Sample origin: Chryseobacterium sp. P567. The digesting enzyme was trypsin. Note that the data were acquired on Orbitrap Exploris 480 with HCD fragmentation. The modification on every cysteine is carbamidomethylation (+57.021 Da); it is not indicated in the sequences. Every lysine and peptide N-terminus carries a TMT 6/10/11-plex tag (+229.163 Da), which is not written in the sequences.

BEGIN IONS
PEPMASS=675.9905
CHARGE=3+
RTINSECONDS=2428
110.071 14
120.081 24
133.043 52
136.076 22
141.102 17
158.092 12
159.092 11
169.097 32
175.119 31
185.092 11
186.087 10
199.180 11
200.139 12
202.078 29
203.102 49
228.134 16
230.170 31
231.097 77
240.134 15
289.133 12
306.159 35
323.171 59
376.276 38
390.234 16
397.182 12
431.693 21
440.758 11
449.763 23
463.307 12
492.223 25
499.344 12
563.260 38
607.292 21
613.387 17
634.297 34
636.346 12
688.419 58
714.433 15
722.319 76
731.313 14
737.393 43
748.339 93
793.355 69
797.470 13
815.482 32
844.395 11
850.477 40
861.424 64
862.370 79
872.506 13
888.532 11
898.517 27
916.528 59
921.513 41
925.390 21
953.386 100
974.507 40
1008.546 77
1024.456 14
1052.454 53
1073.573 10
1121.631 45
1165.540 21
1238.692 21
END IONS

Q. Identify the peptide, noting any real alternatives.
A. FDDN[+0.9840]ACVLLNAAGEMR
ID confidence: 99%

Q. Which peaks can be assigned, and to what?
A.
imm F: 120.081
imm C(cam): 133.043
y1-NH3: 158.092
y1: 175.119
tag ion: 230.170
y2-NH3: 289.133
y2: 306.159
y4: 492.223
y5: 563.260
b3: 607.292
y6: 634.297
b4: 722.319
y7-NH3: 731.313
y7: 748.339
b5: 793.355
y8-NH3: 844.395
y8: 861.424
a6: 925.390
b6: 953.386
y9: 974.507
a7: 1024.456
b7: 1052.454
y10: 1073.573
b8: 1165.540

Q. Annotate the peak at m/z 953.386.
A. The peak at m/z 953.386 belongs to b6, i.e. the first 6 residues (FDDNAC), charge 1+.

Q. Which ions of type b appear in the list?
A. b3, b4, b5, b6, b7 and b8.